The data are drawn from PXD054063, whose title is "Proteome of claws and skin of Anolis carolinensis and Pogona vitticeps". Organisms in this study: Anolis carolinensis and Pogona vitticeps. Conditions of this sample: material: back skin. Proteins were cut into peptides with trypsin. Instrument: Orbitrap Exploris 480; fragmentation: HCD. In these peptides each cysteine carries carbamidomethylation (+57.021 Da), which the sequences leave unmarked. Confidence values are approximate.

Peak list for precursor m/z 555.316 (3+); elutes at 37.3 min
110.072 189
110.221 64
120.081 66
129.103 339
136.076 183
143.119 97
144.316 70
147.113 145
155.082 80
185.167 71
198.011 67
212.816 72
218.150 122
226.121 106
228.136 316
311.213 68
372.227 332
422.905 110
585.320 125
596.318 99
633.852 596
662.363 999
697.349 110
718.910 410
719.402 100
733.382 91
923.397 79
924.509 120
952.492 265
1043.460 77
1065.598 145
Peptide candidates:
1. AGVIGPAGNRGATGLPGAK - 0.90
Monoisotopic mass: 1662.9166 Da; Share of listed intensity explained: 62%; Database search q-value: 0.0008; Organism: Pogona vitticeps; Measured neutral mass: 1662.926 Da; Residues the ladder does not order: A1-V3, A7-L15, P16-G17
Ion assignments: 662.363 y15 2+; 633.852 y14 2+; 718.910 y16 2+; 129.103 y1-H2O; 372.227 y4; 228.136 b3; 147.113 y1; 585.320 y13 2+; 218.150 y2; 226.121 internal GPA; 155.082 internal GP